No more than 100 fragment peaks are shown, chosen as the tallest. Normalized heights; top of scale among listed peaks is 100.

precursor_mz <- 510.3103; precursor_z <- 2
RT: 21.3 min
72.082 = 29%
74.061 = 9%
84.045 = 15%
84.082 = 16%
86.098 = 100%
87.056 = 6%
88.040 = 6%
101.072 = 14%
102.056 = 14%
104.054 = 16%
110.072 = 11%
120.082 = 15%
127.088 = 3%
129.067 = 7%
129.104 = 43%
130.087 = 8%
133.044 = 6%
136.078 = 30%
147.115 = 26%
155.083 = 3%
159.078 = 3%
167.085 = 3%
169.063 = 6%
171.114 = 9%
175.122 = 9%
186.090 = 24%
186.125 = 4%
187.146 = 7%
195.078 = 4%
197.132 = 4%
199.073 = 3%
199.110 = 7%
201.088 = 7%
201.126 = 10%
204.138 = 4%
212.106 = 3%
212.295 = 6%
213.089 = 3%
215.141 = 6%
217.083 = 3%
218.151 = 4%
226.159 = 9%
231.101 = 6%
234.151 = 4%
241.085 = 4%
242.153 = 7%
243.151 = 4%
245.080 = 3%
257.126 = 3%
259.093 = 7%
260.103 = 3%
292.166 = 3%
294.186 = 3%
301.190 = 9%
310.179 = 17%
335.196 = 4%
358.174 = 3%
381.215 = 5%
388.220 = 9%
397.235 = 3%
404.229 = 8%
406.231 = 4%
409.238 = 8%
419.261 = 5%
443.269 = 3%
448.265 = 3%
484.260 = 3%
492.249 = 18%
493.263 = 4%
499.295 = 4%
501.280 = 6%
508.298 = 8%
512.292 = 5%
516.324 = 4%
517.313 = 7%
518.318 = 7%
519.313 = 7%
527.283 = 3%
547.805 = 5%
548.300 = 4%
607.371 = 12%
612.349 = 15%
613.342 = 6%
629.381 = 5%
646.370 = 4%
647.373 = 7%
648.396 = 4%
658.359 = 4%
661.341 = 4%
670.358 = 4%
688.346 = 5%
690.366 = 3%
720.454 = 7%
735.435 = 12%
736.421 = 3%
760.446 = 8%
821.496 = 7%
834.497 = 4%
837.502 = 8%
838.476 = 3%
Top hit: TPTLVVPHR, probability 65%
Measured neutral mass: 1018.606 Da
Matched peaks:
* 72.082 = Imm-V
* 74.061 = a1
* 86.098 = Imm-L/I
* 110.072 = Imm-H
* 171.114 = a2
* 175.122 = y1
* 199.110 = b2
* 409.238 = y3
* 508.298 = y4
* 607.371 = y5
* 720.454 = y6
* 821.496 = y7

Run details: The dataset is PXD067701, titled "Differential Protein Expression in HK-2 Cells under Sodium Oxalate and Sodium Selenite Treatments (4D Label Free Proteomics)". organism=Homo sapiens. Recorded for this sample: strain: HK-2; material: cells; treatment: sodium oxalate. Enzymatic digestion was performed using trypsin. Which instrument and fragmentation? Q Exactive and HCD.